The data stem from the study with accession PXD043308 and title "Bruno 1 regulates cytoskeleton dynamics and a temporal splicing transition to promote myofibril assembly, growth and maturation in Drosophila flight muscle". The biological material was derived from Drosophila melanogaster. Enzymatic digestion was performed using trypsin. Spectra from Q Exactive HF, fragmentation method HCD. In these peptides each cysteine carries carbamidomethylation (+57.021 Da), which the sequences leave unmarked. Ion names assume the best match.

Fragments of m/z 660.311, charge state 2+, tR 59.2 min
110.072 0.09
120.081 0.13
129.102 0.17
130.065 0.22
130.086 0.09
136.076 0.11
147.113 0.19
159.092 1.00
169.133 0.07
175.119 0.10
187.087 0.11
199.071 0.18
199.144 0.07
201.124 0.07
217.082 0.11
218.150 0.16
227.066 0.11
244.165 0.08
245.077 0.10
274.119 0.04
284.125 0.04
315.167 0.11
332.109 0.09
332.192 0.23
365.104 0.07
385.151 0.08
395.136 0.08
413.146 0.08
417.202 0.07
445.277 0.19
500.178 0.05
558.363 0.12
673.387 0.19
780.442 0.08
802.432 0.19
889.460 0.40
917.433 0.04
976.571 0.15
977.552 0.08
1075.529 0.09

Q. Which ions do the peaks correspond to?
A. {"y1 +K": 147.113, "y2 +A": 218.150, "y3 +N": 332.192, "y4 +L": 445.277, "y5 +I": 558.363, "y6 +D": 673.387, "y7 +E": 802.432, "y8 +S": 889.460, "b2 +ED": 245.077, "y1-H2O": 129.102, "y1-NH3": 130.086, "y2-NH3": 201.124, "y3-NH3": 315.167, "b2-H2O": 227.066, "b3-H2O": 413.146, "b4-H2O": 500.178, "a2": 217.082, "internal-WS": 274.119, "internal-SED": 332.109, "Imm-W": 159.092}

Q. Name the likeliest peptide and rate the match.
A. EDWSEDILNAK
Conf.: 0.99
Runners-up: none found

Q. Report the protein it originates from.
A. S-methyl-5'-thioadenosine phosphorylase (Mtap, Q9V813), residues 267 to 277.